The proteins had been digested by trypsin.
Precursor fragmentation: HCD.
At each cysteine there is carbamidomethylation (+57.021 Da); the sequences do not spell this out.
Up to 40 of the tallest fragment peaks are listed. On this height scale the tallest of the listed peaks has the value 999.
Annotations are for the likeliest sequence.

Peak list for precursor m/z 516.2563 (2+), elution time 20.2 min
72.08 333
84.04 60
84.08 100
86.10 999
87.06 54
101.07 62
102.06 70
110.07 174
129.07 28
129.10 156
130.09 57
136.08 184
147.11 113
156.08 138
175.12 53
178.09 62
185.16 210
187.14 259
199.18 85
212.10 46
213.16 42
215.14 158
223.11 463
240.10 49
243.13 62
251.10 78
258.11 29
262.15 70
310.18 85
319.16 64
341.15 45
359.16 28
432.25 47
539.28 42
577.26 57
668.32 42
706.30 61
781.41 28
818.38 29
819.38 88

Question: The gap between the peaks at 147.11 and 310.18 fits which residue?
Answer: Difference 163.07, in line with tyrosine (Y) (residue mass 163.06).

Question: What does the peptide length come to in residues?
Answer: Length: 9 residues.

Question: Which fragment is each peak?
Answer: 147.11 -> y1; 310.18 -> y2; 539.28 -> y5; 668.32 -> y6; 781.41 -> y7; 251.10 -> b2; 129.10 -> y1-H2O; 130.09 -> y1-NH3; 223.11 -> a2; 215.14 -> internal IE-CO; 243.13 -> internal IE; 359.16 -> internal EGTA; 84.04 -> E-H2O immonium; 84.08 -> K-NH3 immonium; 86.10 -> L/I immonium; 102.06 -> E immonium; 136.08 -> Y immonium

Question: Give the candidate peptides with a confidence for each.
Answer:
- SYIEGTAYK [almost certain]

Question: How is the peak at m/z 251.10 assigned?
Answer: Identity of m/z 251.10: b2 - the first 2 residues (SY), charge 1+.

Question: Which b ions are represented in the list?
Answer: b2.

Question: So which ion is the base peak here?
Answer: m/z 86.10 corresponds to L/I immonium, i.e. the immonium ion of leucine or isoleucine.

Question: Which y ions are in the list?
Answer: y1, y2, y5, y6 and y7.